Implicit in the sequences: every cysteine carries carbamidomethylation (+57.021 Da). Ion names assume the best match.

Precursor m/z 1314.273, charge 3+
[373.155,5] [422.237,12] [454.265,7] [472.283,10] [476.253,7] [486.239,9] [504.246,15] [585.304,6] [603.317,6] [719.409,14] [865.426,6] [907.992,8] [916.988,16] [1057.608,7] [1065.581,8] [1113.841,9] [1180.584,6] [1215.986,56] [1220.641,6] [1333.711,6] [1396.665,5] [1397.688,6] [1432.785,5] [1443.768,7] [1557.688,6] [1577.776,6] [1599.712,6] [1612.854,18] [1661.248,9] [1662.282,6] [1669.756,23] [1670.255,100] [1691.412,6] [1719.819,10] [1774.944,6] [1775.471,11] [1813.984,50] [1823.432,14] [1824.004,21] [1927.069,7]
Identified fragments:
  865.426 y7
  1180.584 y10
  1396.665 y12
  1669.756 y29(2+)
  504.246 b5
  603.317 b6
  1661.248 y29-NH3(2+)
  373.155 b4-H2O
  486.239 b5-H2O
  585.304 b6-H2O
  476.253 a5
Match: AMSTLVPQGGPVLCRDEMEEWSASEAMLFEEALEK
Assignment confidence: 0.60
Next best: another sequence or form, 0.40
Measured neutral mass: 3939.797 Da
Likely co-fragmented peptide: TPVPPAGVPLQPEDLEFTKLPNGLVIASLENYAPLSR (3+), giving b8 719.409, b11 1057.608, y12 1333.711, y13 1432.785, y17 1813.984, y18 1927.069

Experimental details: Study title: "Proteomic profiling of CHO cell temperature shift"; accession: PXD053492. The sample material stems from Cricetulus griseus. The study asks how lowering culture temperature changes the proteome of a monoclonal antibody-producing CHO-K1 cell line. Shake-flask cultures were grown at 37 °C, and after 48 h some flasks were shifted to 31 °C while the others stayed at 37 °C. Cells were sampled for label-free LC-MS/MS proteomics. The sample: strain: CHO-K1 (monoclonal antibody producing); material: cells; medium: SFM-II; treatment: 37 °C (no shift). Digestion: trypsin. Setup: Orbitrap Eclipse, HCD.